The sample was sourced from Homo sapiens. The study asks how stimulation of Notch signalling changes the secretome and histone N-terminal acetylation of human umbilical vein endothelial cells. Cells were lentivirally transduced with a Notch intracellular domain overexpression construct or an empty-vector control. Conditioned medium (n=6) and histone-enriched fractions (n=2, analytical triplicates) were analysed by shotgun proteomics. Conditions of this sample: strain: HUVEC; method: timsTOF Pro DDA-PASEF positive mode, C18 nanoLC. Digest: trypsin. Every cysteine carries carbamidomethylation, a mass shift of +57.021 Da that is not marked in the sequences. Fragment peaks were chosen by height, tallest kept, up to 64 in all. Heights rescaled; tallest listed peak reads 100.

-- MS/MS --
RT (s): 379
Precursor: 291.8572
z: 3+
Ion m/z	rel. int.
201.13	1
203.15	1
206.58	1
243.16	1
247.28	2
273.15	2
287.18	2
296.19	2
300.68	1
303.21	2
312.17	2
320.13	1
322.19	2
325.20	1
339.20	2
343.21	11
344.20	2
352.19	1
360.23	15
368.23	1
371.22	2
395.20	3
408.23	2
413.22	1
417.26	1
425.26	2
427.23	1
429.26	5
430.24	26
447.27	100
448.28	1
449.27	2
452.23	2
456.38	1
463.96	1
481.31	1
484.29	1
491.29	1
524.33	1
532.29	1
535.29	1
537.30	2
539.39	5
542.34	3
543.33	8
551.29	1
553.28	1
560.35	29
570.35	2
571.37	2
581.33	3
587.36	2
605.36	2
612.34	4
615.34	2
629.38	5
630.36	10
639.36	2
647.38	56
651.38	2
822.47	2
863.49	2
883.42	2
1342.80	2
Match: LLSISGKR
Confidence: 0.99
Chemical formula: C38H72N12O11
Precursor error: +6.2 ppm
Cleavages seen: 5 of 7
Fragment assignments:
- 303.21: y2+
- 360.23: y3+
- 447.27: y4+
- 560.35: y5+
- 647.38: y6+
- 343.21: y3-NH3+
- 429.26: y4-H2O+
- 430.24: y4-NH3+
- 542.34: y5-H2O+
- 543.33: y5-NH3+
- 630.36: y6-NH3+
- 296.19: b3-H2O+
- 273.15: internal SGK